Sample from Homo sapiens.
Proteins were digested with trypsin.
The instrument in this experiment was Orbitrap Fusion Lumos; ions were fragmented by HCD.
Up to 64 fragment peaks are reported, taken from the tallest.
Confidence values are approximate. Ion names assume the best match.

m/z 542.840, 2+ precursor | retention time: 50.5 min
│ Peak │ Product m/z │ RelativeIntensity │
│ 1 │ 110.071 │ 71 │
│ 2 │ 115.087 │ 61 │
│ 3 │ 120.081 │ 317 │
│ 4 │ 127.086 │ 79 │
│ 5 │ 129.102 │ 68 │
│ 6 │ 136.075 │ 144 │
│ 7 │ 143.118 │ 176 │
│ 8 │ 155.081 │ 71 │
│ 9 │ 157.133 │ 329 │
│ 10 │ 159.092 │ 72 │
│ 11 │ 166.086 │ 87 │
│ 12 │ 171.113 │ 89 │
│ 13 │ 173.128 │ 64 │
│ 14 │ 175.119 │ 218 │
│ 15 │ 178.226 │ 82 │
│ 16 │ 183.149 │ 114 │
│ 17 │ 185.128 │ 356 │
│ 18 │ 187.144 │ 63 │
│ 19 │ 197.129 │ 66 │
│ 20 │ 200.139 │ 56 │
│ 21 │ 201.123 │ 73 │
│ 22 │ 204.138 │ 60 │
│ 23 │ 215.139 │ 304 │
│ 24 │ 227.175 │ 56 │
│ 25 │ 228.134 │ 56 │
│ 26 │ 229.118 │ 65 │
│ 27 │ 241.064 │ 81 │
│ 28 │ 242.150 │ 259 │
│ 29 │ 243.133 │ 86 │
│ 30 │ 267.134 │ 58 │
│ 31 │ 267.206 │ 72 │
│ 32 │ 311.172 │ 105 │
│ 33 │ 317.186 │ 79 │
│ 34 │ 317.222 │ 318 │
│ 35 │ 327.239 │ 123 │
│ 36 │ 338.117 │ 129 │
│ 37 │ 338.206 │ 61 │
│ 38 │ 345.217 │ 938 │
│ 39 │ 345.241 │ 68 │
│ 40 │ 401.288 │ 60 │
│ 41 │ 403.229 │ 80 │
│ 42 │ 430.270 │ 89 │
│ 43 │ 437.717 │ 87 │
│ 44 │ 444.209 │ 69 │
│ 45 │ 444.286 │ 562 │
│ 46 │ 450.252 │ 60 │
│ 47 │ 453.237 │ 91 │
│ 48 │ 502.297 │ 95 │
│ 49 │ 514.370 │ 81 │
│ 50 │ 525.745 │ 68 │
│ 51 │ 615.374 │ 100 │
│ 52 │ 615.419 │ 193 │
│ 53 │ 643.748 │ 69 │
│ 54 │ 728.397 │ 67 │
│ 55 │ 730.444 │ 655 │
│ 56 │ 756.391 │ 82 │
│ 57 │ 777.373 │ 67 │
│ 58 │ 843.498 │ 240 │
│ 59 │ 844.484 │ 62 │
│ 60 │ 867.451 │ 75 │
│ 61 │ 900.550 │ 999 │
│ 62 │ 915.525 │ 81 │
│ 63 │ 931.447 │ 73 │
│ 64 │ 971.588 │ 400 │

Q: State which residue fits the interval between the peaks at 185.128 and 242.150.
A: The spacing comes out at 57.022. That corresponds to glycine (G), residue mass 57.021.

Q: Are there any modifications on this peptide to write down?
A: No.

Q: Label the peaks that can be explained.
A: y1 = 175.119, y3 = 401.288, y4 = 514.370, y5 = 615.419, y6 = 730.444, y8 = 900.550, y9 = 971.588, b2 = 185.128, b3 = 242.150, a2 = 157.133

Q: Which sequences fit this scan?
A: LAGIDTLLIR (very strong)

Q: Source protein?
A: Basement membrane-specific heparan sulfate proteoglycan core protein (HSPG2, P98160), residues 1081 to 1090.